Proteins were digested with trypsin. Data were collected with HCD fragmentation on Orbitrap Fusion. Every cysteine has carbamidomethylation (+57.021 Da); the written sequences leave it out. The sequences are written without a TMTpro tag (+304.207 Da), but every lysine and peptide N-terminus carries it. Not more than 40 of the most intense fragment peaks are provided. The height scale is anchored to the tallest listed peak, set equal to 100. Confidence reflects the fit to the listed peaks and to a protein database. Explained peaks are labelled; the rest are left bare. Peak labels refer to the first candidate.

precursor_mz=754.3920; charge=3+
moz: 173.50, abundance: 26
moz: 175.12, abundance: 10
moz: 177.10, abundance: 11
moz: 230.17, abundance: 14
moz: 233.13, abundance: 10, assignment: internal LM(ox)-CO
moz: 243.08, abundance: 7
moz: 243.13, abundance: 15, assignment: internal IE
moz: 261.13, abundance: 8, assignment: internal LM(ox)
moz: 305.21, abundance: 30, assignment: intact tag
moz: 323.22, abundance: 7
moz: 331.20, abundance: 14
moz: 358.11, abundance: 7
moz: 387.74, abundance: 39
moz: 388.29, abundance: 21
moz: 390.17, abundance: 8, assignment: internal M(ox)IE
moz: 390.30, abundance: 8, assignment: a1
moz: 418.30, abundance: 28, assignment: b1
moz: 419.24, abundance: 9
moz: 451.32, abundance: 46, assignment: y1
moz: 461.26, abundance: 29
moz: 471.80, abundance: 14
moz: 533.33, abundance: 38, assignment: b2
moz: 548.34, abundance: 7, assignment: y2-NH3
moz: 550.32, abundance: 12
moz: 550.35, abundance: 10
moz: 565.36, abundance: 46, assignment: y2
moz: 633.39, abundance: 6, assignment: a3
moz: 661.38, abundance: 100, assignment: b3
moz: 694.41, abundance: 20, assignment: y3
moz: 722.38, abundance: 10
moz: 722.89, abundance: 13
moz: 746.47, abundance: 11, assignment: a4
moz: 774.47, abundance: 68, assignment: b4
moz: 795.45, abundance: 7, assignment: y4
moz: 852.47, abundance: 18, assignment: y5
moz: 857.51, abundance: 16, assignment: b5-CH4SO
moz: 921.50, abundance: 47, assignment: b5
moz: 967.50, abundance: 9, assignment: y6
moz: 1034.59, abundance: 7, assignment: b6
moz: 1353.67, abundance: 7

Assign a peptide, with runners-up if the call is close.
IDQLM(ox)IEMDGTENK, almost certain, 99%

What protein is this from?
Alpha-enolase (Eno1, P04764), residues 90 to 103; it is shared, with other genes numbering 4.

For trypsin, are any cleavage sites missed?
Missed cleavages: none.